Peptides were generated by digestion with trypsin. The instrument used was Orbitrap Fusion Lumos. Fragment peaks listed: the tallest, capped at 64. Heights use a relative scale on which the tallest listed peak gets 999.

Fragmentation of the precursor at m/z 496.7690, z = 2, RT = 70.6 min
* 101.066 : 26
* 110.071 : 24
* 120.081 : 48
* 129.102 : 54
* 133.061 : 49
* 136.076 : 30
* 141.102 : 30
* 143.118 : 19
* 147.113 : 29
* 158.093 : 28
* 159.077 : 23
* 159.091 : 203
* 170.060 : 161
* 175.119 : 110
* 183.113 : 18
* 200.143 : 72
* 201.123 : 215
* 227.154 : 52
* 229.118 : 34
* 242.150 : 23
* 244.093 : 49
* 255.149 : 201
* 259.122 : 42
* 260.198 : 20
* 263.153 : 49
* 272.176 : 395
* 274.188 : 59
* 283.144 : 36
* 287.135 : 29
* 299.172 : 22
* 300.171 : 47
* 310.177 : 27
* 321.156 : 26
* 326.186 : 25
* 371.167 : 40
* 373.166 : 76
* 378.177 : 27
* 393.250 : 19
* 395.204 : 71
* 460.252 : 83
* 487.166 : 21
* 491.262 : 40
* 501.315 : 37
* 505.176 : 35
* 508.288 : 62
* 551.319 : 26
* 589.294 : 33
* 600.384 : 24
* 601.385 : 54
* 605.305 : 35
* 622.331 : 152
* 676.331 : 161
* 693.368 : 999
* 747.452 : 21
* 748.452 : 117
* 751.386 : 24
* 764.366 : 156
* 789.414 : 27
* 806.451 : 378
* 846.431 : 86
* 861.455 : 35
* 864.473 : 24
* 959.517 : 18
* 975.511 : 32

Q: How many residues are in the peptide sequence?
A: Residues: 8.

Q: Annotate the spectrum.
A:
m/z 175.12: y1 +R
m/z 395.20: y3 +GY
m/z 508.29: y4 +L
m/z 622.33: y5 +N
m/z 693.37: y6 +A
m/z 806.45: y7 +I
m/z 300.17: b2 +WI
m/z 158.09: y1-NH3
m/z 321.16: y2-NH3
m/z 378.18: y3-NH3
m/z 491.26: y4-NH3
m/z 605.31: y5-NH3
m/z 272.18: a2
m/z 299.17: int. IAN
m/z 136.08: Y immonium
m/z 159.09: W immonium

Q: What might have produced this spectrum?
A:
- WIANLGYR: 0.99

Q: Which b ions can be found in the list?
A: b2.